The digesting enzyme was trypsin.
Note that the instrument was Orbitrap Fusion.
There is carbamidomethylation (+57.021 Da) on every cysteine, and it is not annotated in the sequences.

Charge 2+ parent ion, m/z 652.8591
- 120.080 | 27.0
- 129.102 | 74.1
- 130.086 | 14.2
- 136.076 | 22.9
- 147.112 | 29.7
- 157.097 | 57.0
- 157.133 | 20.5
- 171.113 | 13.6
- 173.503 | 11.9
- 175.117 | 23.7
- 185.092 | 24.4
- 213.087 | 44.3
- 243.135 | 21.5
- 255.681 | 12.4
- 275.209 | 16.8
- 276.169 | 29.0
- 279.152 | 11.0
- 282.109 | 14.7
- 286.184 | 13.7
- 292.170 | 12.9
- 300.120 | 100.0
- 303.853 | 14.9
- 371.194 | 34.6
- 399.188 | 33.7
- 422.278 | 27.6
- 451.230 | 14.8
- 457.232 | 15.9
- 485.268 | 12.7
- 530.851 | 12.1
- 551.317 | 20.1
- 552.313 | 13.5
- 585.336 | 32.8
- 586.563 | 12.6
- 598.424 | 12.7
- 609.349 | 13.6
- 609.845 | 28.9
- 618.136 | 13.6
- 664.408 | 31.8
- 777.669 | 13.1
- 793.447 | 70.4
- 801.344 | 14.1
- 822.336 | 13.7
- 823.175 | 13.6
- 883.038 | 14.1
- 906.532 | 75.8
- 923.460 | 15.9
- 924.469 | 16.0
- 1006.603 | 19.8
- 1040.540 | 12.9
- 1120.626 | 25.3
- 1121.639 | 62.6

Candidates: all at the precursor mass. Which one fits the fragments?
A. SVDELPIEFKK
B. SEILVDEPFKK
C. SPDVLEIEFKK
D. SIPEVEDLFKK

SPDVLEIEFKK, candidate C.

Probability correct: 99%
Marked peaks: 147.112 = y1, 275.209 = y2, 422.278 = y3, 551.317 = y4, 664.408 = y5, 793.447 = y6, 906.532 = y7, 1120.626 = y9, 609.349 = y10++, 185.092 = b2, 300.120 = b3, 399.188 = b4, 129.102 = y1-H2O, 130.086 = y1-NH3, 552.313 = y9-NH3++, 282.109 = b3-H2O, 157.097 = a2, 371.194 = a4, 213.087 = int PD, 243.135 = int LE, 276.169 = int FK, 457.232 = int DVLE, 120.080 = immonium F